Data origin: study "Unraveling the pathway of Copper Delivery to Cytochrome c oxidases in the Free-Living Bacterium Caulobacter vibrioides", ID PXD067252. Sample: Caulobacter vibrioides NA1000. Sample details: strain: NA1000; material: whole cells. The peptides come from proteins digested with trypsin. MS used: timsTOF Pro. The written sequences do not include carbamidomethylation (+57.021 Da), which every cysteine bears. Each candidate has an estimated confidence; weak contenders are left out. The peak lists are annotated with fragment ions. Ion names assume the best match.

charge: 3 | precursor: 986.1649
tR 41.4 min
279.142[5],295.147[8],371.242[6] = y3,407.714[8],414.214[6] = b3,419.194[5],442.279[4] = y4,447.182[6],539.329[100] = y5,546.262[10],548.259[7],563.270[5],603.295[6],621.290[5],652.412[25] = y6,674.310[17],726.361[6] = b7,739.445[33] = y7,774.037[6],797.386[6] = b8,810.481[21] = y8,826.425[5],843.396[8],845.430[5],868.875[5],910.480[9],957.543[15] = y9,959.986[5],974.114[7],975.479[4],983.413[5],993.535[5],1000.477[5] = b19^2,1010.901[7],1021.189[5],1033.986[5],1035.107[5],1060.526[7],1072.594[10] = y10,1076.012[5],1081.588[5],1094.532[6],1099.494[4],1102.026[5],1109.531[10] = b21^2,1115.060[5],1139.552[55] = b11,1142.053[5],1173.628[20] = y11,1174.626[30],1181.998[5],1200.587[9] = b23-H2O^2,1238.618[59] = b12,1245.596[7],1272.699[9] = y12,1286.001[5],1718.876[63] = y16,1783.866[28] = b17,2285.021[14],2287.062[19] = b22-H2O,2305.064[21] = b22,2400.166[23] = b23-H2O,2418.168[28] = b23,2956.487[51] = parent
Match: YIHPASGAQVDVPEGYVTDFASIPAPVR
How sure: 99%
Monoisotopic mass: 2955.4767 Da
Explained intensity: 70%
From protein: DUF1353 domain-containing protein (CCNA_00582, A0A0H3C5T5)
Stretches of unproven order: Y1-H3, P4-G7, Q9-D11, P13-Y16, P26-R28